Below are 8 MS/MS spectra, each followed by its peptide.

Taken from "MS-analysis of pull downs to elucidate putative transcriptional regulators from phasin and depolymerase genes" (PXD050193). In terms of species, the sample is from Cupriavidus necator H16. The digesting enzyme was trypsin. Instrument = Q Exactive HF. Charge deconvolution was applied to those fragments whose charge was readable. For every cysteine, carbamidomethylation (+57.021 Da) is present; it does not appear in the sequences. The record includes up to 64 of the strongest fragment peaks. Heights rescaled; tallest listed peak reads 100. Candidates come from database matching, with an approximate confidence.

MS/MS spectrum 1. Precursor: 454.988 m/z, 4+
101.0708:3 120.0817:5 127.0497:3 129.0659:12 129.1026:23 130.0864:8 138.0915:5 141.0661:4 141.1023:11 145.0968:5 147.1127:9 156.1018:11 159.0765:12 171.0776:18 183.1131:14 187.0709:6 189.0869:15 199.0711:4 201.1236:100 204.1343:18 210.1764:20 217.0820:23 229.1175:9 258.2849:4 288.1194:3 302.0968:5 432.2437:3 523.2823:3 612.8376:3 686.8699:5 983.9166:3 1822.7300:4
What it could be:
- DLTDADLEKLRDEVGK, 90%
Cleavages seen: 5 of 15
Organism: Cupriavidus necator
Assigned peaks:
mz,ion
129.1026,y1-H2O
130.0864,y1-NH3
147.1127,y1
159.0765,internal-DA-CO
187.0709,internal-DA
189.0869,internal-TD-CO
199.0711,internal-TD-H2O
201.1236,a2
204.1343,y2
217.0820,internal-TD
229.1175,b2
288.1194,internal-TDA
302.0968,internal-DAD
432.2437,y4
686.8699,y12^2

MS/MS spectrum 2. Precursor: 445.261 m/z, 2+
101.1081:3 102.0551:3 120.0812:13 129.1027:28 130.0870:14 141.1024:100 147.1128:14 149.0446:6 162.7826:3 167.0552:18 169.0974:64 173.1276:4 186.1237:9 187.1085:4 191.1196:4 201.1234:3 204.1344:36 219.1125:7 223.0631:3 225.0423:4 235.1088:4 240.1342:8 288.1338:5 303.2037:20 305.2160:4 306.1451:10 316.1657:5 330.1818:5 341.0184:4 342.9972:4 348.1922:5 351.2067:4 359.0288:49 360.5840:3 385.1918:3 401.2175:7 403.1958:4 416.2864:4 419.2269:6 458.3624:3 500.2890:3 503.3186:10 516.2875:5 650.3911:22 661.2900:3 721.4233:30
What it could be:
- APAFSLVGK, 99%
Cleavages seen: 7 of 8
Organism: Cupriavidus necator
Assigned peaks:
mz,ion
101.1081,immonium K
120.0812,immonium F
129.1027,y1-H2O
130.0870,y1-NH3
141.1024,a2
147.1128,y1
169.0974,b2
173.1276,internal-SL-CO
186.1237,y2-H2O
187.1085,y2-NH3
191.1196,internal-AF-CO
201.1234,internal-SL
204.1344,y2
219.1125,internal-AF
235.1088,internal-FS
240.1342,b3
288.1338,internal-AFS-H2O
303.2037,y3
306.1451,internal-AFS
316.1657,internal-PAF
330.1818,internal-FSL-H2O
348.1922,internal-FSL
403.1958,internal-PAFS
416.2864,y4
419.2269,internal-AFSL
503.3186,y5
650.3911,y6
721.4233,y7

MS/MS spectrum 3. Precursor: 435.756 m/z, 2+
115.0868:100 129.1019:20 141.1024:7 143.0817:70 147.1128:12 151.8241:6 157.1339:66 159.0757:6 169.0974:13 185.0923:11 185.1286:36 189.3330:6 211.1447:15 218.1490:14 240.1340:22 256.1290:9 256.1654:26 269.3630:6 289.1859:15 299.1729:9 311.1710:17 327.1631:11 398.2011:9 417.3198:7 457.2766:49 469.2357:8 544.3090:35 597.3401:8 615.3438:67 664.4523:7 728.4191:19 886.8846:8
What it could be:
- AALASPAAAK, 99%
Cleavages seen: 7 of 9
Organism: Cupriavidus necator
Assigned peaks:
mz,ion
115.0868,a2
129.1019,y1-H2O
141.1024,internal-PA-CO
143.0817,b2
147.1128,y1
157.1339,internal-AL-CO
159.0757,internal-AS
169.0974,internal-PA
185.0923,internal-SP
185.1286,internal-AL
218.1490,y2
240.1340,internal-PAA
256.1290,internal-ASP
256.1654,b3
289.1859,y3
299.1729,y7-H2O^2
311.1710,internal-PAAA
327.1631,internal-ASPA
457.2766,y5
544.3090,y6
597.3401,y7-H2O
615.3438,y7

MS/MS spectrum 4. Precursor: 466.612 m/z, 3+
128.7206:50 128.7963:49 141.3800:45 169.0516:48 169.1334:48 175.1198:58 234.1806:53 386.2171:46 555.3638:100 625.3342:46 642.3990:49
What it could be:
- RGATVASLSPVIAR, 90%
Cleavages seen: 4 of 13
Organism: Cupriavidus necator
Assigned peaks:
mz,ion
175.1198,y1
386.2171,b4
555.3638,y5
625.3342,b7-H2O
642.3990,y6

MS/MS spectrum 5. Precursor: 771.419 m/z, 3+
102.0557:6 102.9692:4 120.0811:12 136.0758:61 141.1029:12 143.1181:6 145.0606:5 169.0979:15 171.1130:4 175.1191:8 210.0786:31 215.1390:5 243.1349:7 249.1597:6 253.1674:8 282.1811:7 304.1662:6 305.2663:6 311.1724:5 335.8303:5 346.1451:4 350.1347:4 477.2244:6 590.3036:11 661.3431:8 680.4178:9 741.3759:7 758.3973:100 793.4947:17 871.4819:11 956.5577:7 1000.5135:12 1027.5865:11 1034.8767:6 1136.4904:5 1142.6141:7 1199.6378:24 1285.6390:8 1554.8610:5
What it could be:
- IRPAELLYADGIELPALACAR, 99%
Cleavages seen: 13 of 20
Organism: Cupriavidus necator
Assigned peaks:
mz,ion
102.0557,immonium E
136.0758,immonium Y
141.1029,internal-PA-CO
143.1181,internal-GI-CO
169.0979,internal-PA
171.1130,internal-GI
175.1191,y1
215.1390,internal-EL-CO
243.1349,internal-EL
253.1674,b2-NH3
282.1811,internal-LPA
350.1347,internal-YAD
477.2244,y4
590.3036,y5
661.3431,y6
680.4178,b6
741.3759,y7-NH3
758.3973,y7
793.4947,b7
871.4819,y8
956.5577,b8
1000.5135,y9
1027.5865,b9
1142.6141,b10
1199.6378,b11
1285.6390,y12
1554.8610,b14

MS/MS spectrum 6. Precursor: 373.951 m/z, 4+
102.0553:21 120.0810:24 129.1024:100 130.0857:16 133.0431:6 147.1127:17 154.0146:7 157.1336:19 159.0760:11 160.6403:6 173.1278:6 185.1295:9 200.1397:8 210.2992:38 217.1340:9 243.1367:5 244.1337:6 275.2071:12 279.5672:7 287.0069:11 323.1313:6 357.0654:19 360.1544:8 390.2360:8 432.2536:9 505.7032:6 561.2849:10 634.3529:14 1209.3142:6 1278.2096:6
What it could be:
- KICEATGVPFDKK, 90%
Cleavages seen: 4 of 12
Organism: Cupriavidus necator
Assigned peaks:
mz,ion
102.0553,immonium E
120.0810,immonium F
129.1024,y1-H2O
130.0857,y1-NH3
133.0431,immonium C(cam)
147.1127,y1
275.2071,y2
360.1544,internal-PFD
390.2360,y3
634.3529,y5

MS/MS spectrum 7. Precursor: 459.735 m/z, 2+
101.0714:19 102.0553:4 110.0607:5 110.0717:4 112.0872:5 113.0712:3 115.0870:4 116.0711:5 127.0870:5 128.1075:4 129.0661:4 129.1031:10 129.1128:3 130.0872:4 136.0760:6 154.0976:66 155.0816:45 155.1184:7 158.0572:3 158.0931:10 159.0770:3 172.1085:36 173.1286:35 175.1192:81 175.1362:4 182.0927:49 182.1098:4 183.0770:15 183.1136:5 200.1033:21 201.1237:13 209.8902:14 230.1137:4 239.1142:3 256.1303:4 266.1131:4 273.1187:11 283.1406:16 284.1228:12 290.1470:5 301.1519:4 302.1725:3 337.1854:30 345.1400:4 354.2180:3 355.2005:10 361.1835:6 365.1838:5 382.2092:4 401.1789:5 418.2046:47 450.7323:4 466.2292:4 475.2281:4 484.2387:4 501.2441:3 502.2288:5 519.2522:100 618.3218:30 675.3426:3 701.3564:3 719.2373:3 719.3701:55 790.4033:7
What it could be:
- QATVTGADR, 99%
Cleavages seen: 8 of 8
Organism: Cupriavidus necator
Assigned peaks:
mz,ion
101.0714,a1
112.0872,immonium R-NH3
129.0661,internal-GA
129.1128,immonium R
158.0931,y1-NH3
159.0770,internal-TG
172.1085,a2
173.1286,internal-TV-CO
175.1192,y1
182.0927,b2-H2O
183.0770,b2-NH3
183.1136,internal-TV-H2O
200.1033,b2
201.1237,internal-TV
230.1137,internal-TGA
273.1187,y2-NH3
283.1406,b3-H2O
284.1228,b3-NH3
290.1470,y2
301.1519,b3
302.1725,internal-TVT
345.1400,internal-TGAD
361.1835,y3
382.2092,b4-H2O
401.1789,y4-NH3
418.2046,y4
450.7323,prec-H2O^2
484.2387,b5-NH3
501.2441,y5-H2O
502.2288,y5-NH3
519.2522,y5
618.3218,y6
701.3564,y7-H2O
719.3701,y7
790.4033,y8

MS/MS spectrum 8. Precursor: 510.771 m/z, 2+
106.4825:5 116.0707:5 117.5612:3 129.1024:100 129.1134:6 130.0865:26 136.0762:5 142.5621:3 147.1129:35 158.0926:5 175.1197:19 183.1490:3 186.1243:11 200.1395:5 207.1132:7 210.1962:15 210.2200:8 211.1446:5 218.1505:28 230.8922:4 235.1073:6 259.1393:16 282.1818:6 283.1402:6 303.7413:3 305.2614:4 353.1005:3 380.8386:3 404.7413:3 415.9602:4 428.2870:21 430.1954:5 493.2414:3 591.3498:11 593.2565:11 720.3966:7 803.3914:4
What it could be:
- DGKEYPLAK, 99%
Cleavages seen: 5 of 8
Organism: Cupriavidus necator
Assigned peaks:
mz,ion
129.1024,y1-H2O
130.0865,y1-NH3
136.0762,immonium Y
147.1129,y1
200.1395,y2-H2O
218.1505,y2
282.1818,internal-PLA
283.1402,b3-H2O
428.2870,y4
430.1954,b4
591.3498,y5
593.2565,b5
720.3966,y6
803.3914,b7